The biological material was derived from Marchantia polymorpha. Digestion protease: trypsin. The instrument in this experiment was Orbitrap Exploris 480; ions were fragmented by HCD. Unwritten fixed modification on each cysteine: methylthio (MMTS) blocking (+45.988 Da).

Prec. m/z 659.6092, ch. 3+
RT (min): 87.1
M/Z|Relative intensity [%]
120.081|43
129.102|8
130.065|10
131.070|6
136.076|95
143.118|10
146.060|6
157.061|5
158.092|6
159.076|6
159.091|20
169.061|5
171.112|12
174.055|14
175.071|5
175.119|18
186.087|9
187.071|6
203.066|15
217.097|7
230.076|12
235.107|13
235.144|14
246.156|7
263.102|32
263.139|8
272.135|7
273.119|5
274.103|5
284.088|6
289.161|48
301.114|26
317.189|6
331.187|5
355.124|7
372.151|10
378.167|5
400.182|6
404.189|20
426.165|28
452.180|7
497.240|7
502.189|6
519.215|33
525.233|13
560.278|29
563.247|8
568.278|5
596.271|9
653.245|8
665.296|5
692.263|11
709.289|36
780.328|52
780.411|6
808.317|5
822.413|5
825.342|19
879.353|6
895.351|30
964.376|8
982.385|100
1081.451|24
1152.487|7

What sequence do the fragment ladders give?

Neutral precursor mass: 1975.806 Da, from m/z 659.6092 at charge 3+.

y series from the C-terminal end, starting value H2O + H+ (19.018):
y1 175.119: +156.101 = R
y2 289.161: +114.042 = N
y3 404.189: +115.028 = D
y4 519.215: +115.026 = D
y5 709.289: +190.074 = W(+3.99)
y6 780.328: +71.039 = A
y7 895.351: +115.023 = D
y8 982.385: +87.034 = S
y9 1081.451: +99.066 = V
y10 1152.487: +71.036 = A
From the last y ion to the intact peptide (MH+): 824.33 = an unread stretch

We read the b series from the N-terminus, starting from a proton (1.007):
b2 263.102: +262.095 = maybe C(+45.99) + L/I, or D + F, or M + M; order not shown
b3 426.165: +163.063 = Y
b4 525.233: +99.068 = V
b5 596.271: +71.038 = A
b7 825.342: +229.071 = maybe D + N; order not shown

Sequence with mass gaps: {262.095}YVA{229.071}AVSDAW[Trp->Kynurenin]DDNR.

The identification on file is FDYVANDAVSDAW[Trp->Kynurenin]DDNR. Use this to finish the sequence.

FD accounts for the 262.095 gap (calc. 262.095).
ND accounts for the 229.071 gap (calc. 229.070).
Whole peptide: calculated 1975.818 Da, measured 1975.806.

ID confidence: probable
Fragment ions: 120.081 = immonium F, 136.076 = immonium Y, 143.118 = internal-VA-CO, 158.092 = y(1)-NH3, 159.076 = internal-DA-CO, 159.091 = immonium W, 171.112 = internal-VA, 175.071 = internal-SD-CO, 175.119 = y(1), 186.087 = internal-AN, 187.071 = internal-DA, 203.066 = internal-SD, 230.076 = internal-ND, 235.107 = a(2), 235.144 = internal-YV-CO, 263.102 = b(2), 263.139 = internal-YV, 272.135 = y(2)-NH3, 274.103 = internal-SDA, 289.161 = y(2), 301.114 = internal-AND, 372.151 = internal-ANDA, 378.167 = internal-DYV, 400.182 = internal-VAND, 404.189 = y(3), 426.165 = b(3), 497.240 = a(4), 502.189 = y(4)-NH3, 519.215 = y(4), 525.233 = b(4), 568.278 = a(5), 596.271 = b(5), 692.263 = y(5)-NH3, 709.289 = y(5), 780.328 = y(6), 808.317 = b(7)-NH3, 825.342 = b(7), 879.353 = b(8)-NH3, 895.351 = y(7), 964.376 = y(8)-H2O, 982.385 = y(8), 1081.451 = y(9), 1152.487 = y(10)